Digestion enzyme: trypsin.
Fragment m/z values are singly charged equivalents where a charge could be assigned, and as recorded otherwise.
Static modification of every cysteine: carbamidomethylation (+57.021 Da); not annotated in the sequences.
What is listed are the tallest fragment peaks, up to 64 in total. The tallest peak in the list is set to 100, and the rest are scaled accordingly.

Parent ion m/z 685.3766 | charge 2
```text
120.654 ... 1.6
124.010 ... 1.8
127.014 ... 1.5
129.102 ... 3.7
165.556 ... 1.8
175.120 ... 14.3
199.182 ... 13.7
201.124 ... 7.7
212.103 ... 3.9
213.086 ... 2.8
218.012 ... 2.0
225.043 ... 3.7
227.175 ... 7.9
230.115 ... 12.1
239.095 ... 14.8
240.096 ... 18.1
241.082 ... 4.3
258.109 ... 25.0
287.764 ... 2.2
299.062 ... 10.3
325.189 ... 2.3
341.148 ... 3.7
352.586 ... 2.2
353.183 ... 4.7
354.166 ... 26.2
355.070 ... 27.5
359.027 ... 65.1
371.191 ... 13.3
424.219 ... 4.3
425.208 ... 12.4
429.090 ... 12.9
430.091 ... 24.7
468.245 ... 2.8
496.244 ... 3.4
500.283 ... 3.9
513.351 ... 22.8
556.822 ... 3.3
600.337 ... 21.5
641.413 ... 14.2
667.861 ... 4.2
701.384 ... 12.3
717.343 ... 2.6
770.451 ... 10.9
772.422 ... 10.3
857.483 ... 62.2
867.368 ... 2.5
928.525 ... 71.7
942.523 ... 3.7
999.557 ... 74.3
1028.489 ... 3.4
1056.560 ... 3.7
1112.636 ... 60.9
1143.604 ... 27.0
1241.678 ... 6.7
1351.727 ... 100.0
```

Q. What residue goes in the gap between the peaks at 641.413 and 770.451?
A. Gap of 129.038 observed, consistent with residue mass 129.043 for glutamate (E).

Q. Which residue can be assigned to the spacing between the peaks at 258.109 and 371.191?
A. A gap of 113.082 fits leucine or isoleucine (L/I), residue mass 113.084.

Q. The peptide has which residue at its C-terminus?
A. Arginine, symbol R.

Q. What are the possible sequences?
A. QELAASEQPLKR
Match confidence: near certain, 99%

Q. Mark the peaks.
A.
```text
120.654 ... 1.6 none
124.010 ... 1.8 none
127.014 ... 1.5 none
129.102 ... 3.7 none
165.556 ... 1.8 none
175.120 ... 14.3 y1+
199.182 ... 13.7 none
201.124 ... 7.7 none
212.103 ... 3.9 none
213.086 ... 2.8 none
218.012 ... 2.0 none
225.043 ... 3.7 none
227.175 ... 7.9 none
230.115 ... 12.1 a2+
239.095 ... 14.8 none
240.096 ... 18.1 b2-H2O+
241.082 ... 4.3 b2-NH3+
258.109 ... 25.0 b2+
287.764 ... 2.2 none
299.062 ... 10.3 none
325.189 ... 2.3 none
341.148 ... 3.7 none
352.586 ... 2.2 none
353.183 ... 4.7 b3-H2O+
354.166 ... 26.2 b3-NH3+
355.070 ... 27.5 none
359.027 ... 65.1 none
371.191 ... 13.3 b3+
424.219 ... 4.3 b4-H2O+
425.208 ... 12.4 b4-NH3+
429.090 ... 12.9 none
430.091 ... 24.7 none
468.245 ... 2.8 int EQPL
496.244 ... 3.4 b5-NH3+
500.283 ... 3.9 y9++
513.351 ... 22.8 y4+
556.822 ... 3.3 y10++
600.337 ... 21.5 none
641.413 ... 14.2 y5+
667.861 ... 4.2 none
701.384 ... 12.3 none
717.343 ... 2.6 none
770.451 ... 10.9 y6+
772.422 ... 10.3 none
857.483 ... 62.2 y7+
867.368 ... 2.5 none
928.525 ... 71.7 y8+
942.523 ... 3.7 none
999.557 ... 74.3 y9+
1028.489 ... 3.4 none
1056.560 ... 3.7 none
1112.636 ... 60.9 y10+
1143.604 ... 27.0 none
1241.678 ... 6.7 y11+
1351.727 ... 100.0 none
```

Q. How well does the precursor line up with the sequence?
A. Compared with the calculated m/z (685.3753), the error amounts to +1.8 ppm.

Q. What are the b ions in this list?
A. b2 and b3.